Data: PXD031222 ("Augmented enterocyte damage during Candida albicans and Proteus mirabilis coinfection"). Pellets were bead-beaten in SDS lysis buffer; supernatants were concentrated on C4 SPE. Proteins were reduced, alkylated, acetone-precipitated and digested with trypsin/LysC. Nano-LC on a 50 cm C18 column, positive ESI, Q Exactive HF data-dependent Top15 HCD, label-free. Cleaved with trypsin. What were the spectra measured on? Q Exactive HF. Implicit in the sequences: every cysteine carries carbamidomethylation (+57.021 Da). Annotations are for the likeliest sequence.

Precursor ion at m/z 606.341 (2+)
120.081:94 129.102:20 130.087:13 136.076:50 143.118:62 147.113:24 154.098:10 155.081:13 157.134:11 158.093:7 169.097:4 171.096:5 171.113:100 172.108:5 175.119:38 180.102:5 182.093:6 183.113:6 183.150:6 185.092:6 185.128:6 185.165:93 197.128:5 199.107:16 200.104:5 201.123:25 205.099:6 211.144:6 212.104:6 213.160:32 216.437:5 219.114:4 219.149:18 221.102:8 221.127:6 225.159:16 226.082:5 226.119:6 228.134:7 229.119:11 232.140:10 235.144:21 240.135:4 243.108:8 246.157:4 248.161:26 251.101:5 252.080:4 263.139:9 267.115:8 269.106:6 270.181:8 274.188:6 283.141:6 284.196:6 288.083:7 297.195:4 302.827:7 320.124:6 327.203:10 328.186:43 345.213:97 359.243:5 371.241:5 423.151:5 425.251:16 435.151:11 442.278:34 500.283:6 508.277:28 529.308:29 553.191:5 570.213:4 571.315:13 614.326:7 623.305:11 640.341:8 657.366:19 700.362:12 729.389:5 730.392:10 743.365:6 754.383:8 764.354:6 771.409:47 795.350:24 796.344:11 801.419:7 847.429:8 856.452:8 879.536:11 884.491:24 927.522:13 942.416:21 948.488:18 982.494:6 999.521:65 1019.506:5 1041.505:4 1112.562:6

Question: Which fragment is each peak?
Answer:
- y1-NH3, 158.093
- y1, 175.119
- a2, 185.165
- b2, 213.160
- y2, 232.140
- b3, 328.186
- y4-NH3, 425.251
- y4, 442.278
- y5, 529.308
- y6-NH3, 640.341
- y6, 657.366
- y7-NH3, 754.383
- y7, 771.409
- y8, 884.491
- y9-NH3, 982.494
- y9, 999.521

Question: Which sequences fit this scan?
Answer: VIDINQSPIGR
Reliability: 99%
Further peaks fit a co-eluting peptide: VAVFGDDYPTK (2+, m/z 606.30): y1 147.113, b2 171.113, y2 248.161, b3 270.181, y3 345.213, y4 508.277, y5 623.305, y7 795.350, y8 942.416